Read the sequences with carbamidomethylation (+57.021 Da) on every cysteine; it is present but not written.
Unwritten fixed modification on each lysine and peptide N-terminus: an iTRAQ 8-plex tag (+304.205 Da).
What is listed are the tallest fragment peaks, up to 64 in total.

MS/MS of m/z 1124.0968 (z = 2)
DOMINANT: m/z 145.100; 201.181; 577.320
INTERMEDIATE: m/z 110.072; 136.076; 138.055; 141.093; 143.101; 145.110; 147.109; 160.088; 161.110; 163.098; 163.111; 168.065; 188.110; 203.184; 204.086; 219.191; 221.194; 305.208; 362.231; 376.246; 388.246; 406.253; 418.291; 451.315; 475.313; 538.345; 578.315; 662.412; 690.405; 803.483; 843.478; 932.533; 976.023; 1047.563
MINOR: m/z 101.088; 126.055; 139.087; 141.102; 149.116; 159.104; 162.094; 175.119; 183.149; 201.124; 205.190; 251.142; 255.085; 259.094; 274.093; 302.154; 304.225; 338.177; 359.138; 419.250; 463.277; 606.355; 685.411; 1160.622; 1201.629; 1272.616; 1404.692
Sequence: TGNLIEDIEDGTFSK (prob. 0.99)
PTMs: only the fixed ones
Share of listed intensity explained: 28%
Cleavages seen: 12 of 14
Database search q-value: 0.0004
Specificity: one end was not made by the enzyme
Order not shown by the fragments: E9-D10, G11-T12
Fragment ions:
305.208 → tag ion
406.253 → b1
451.315 → y1
463.277 → b2
538.345 → y2
577.320 → b3
685.411 → y3
690.405 → b4
803.483 → b5
843.478 → y5
932.533 → b6
1047.563 → b7
1160.622 → b8
1404.692 → b10

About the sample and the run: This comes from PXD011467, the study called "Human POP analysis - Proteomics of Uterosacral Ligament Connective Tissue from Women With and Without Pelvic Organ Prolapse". Species: Homo sapiens. Sample conditions: material: uterosacral ligament connective tissue. The protease here was trypsin. Instrument: Q Exactive.